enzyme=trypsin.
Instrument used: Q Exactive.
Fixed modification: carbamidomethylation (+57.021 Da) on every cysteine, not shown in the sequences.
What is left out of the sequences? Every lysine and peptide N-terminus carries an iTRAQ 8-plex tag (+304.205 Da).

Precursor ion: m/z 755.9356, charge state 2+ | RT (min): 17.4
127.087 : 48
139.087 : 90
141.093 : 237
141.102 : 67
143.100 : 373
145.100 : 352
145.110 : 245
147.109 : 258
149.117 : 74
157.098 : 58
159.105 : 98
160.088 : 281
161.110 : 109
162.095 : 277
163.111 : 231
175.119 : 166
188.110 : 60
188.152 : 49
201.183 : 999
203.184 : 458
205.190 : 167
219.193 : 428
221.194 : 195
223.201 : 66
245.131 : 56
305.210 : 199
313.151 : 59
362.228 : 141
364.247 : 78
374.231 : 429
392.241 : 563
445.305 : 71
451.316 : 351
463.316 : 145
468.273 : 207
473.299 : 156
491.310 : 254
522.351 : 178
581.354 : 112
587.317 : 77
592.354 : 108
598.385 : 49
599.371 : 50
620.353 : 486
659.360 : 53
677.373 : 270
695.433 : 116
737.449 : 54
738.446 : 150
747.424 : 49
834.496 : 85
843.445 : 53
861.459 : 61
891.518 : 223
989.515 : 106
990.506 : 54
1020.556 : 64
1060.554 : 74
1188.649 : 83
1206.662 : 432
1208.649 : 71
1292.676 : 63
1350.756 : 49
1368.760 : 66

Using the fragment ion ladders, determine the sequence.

The precursor at m/z 755.9356, charge 2+, has a neutral mass of 1509.857 Da.

y fragments, read from the C-terminus, starting with one water and one proton (19.018):
y1 451.316: +432.298 = K(+304.21)
y2 522.351: +71.035 = A
y4 737.449: +215.098 = possibly N + T, or Q + S (order not shown)
y5 834.496: +97.047 = P
y6 891.518: +57.022 = G
y7 1020.556: +129.038 = E
The last y ion falls 490.31 short of MH+, which corresponds to possibly S + V, after taking off the terminal +304.21 (order not shown)

b series, N-terminal residue first, counted from a proton (1.007):
b1 392.241: +391.234 = S with the terminal +304.21
b2 491.310: +99.069 = V
b3 620.353: +129.043 = E
b4 677.373: +57.020 = G
b6 861.459: +184.086 = possibly P + S (order not shown)
b7 989.515: +128.056 = Q
b8 1060.554: +71.039 = A
Remaining mass between the last b ion and MH+ - H2O: 432.30 = K(+304.21)

The complement of y 737.449 lies 87.04 from b 861.459: S

matched_peptide = SVEGPSQAK; calculated_mass = 1509.861 Da.

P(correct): 99%
What each peak is: 392.241 = b1 | 620.353 = b3 | 451.316 = y1 | 677.373 = b4 | 491.310 = b2 | 891.518 = y6 | 305.210 = cleaved tag | 522.351 = y2 | 473.299 = b2-18 | 463.316 = a2 | 592.354 = a3 | 989.515 = b7 | 834.496 = y5 | 364.247 = a1 | 1060.554 = b8 | 1020.556 = y7 | 861.459 = b6 | 313.151 = int PSQ | 737.449 = y4 | 843.445 = b6-18 | 659.360 = b4-18 | 747.424 = precursor-17^2